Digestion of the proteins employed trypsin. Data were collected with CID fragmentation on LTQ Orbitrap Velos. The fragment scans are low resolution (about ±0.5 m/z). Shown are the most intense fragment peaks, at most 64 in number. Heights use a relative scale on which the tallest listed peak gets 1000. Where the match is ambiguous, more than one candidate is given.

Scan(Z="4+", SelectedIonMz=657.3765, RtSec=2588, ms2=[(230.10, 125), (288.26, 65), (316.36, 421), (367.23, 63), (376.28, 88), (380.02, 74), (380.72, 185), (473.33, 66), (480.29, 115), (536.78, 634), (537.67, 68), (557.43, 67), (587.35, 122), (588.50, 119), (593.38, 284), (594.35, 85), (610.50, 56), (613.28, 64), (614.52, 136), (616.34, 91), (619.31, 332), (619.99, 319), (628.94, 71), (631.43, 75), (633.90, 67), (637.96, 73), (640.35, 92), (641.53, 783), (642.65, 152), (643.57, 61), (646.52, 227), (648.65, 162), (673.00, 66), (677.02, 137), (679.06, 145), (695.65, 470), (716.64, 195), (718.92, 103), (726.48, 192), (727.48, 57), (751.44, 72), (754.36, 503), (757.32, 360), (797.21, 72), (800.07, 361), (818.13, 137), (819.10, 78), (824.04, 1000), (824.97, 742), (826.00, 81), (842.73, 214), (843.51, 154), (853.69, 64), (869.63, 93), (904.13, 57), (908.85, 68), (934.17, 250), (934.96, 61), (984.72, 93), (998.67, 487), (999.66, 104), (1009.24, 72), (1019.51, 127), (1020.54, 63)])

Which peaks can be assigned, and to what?
y1 = 376.28, y3 = 631.43, y3++ = 316.36, y4++ = 380.72, y8++ = 619.31, y9++ = 677.02, y10++ = 726.48, y11+++ = 536.78, y14+++ = 646.52, y15+++ = 679.06, y16+++ = 716.64, y17+++ = 754.36, b1 = 367.23, b2 = 480.29, b3 = 593.38, b7 = 1019.51, b9++ = 637.96, b10++ = 695.65, b13++ = 869.63, b14++ = 934.17, b15++ = 998.67, y3-NH3 = 614.52, b9-H2O++ = 628.94, b3 isotope = 594.35, b7 isotope = 1020.54

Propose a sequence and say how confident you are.
[+229.1629]-HLLPLTDRVDSFNEEVRK[+229.1629]
Confidence: 0.99

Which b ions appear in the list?
b1, b2, b3, b7, b9, b10, b13, b14 and b15.